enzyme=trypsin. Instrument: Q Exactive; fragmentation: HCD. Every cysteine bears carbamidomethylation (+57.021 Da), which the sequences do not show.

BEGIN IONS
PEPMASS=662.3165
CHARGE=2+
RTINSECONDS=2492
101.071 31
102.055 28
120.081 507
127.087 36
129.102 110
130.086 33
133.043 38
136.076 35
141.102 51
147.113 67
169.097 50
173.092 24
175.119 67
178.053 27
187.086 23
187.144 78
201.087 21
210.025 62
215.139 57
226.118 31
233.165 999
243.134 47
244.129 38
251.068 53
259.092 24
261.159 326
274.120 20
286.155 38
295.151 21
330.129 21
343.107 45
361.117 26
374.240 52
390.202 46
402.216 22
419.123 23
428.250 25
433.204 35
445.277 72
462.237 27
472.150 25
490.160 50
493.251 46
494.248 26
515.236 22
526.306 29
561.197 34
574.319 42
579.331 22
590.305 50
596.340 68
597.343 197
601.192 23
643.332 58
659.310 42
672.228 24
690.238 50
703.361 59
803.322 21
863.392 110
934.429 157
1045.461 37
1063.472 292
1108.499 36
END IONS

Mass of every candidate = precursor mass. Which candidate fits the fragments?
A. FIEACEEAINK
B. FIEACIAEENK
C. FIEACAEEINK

The answer is A. b and y ions matched: 10 for A, 7 for B and 8 for C.

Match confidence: confident, 99%
Peak annotations: imm E (102.055) | imm F (120.081) | y1-H2O (129.102) | y1-NH3 (130.086) | imm C(cam) (133.043) | y1 (147.113) | int(EA-CO) (173.092) | int(EA) (201.087) | int(IE-CO) (215.139) | a2 (233.165) | int(IE) (243.134) | y2-NH3 (244.129) | int(EE) (259.092) | b2 (261.159) | int(EEA) (330.129) | int(EAC-H2O) (343.107) | int(EAC) (361.117) | y3 (374.240) | b3 (390.202) | int(CEE) (419.123) | y4-NH3 (428.250) | y4 (445.277) | int(EACE) (490.160) | y5 (574.319) | y6 (703.361) | y7 (863.392) | y8 (934.429) | b9-H2O (1045.461) | b9 (1063.472)